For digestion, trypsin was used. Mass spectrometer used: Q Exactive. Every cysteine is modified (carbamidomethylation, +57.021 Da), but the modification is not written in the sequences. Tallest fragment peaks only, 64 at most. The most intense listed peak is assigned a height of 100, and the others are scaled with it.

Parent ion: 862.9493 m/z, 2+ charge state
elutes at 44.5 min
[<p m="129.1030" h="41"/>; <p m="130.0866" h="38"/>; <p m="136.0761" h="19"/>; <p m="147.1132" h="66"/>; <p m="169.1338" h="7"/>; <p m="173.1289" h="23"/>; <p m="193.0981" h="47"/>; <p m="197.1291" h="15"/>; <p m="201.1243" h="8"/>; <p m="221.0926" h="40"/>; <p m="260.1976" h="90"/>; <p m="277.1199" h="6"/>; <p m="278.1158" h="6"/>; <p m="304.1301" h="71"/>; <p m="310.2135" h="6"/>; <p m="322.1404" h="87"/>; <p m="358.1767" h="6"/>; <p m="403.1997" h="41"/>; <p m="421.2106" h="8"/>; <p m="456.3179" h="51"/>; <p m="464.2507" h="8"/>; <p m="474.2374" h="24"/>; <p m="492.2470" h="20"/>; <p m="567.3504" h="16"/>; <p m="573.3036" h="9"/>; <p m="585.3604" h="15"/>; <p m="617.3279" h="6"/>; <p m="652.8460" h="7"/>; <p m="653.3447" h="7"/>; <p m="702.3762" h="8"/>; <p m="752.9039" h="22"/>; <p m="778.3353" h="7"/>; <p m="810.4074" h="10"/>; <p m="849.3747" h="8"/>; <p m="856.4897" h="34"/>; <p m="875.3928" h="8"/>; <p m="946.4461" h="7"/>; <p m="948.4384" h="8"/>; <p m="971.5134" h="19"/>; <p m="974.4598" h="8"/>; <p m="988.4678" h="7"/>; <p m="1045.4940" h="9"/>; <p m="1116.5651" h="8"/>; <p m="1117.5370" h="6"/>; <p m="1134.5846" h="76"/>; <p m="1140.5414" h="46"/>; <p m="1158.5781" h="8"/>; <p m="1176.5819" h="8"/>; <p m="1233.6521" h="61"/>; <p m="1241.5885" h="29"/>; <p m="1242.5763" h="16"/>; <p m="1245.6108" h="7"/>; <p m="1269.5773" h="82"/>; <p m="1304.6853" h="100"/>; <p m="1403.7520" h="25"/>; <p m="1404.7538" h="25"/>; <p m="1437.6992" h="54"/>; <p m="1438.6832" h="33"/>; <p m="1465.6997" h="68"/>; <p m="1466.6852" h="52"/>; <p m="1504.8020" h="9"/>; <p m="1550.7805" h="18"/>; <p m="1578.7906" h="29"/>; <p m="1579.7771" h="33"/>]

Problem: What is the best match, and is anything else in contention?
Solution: GYTVAVYDRDEPVLK
How sure: 99%

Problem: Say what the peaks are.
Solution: 147.1132 -> y1, 260.1976 -> y2, 456.3179 -> y4, 585.3604 -> y5, 856.4897 -> y7, 971.5134 -> y8, 1134.5846 -> y9, 1233.6521 -> y10, 617.3279 -> y10^2+, 1304.6853 -> y11, 652.8460 -> y11^2+, 1403.7520 -> y12, 702.3762 -> y12^2+, 1504.8020 -> y13, 752.9039 -> y13^2+, 221.0926 -> b2, 322.1404 -> b3, 421.2106 -> b4, 492.2470 -> b5, 1140.5414 -> b10, 1269.5773 -> b11, 1465.6997 -> b13, 1578.7906 -> b14, 129.1030 -> y1-18, 130.0866 -> y1-17, 567.3504 -> y5-18, 1116.5651 -> y9-18, 304.1301 -> b3-18, 403.1997 -> b4-18, 474.2374 -> b5-18, 573.3036 -> b6-18, 193.0981 -> a2, 464.2507 -> a5, 1241.5885 -> a11, 1437.6992 -> a13, 1550.7805 -> a14, 169.1338 -> internal PV-28, 173.1289 -> internal TV-28, 197.1291 -> internal PV, 201.1243 -> internal TV, 310.2135 -> internal PVL, 136.0761 -> imm Y, 653.3447 -> y11^2+ isotope, 1404.7538 -> y12 isotope

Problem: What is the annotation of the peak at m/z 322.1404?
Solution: mz=322.1404; ion=b3; description=the first 3 residues (GYT), charge 1+

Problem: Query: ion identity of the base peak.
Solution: For m/z 1304.6853, the assignment is y11: the last 11 residues (AVYDRDEPVLK), charge 1+.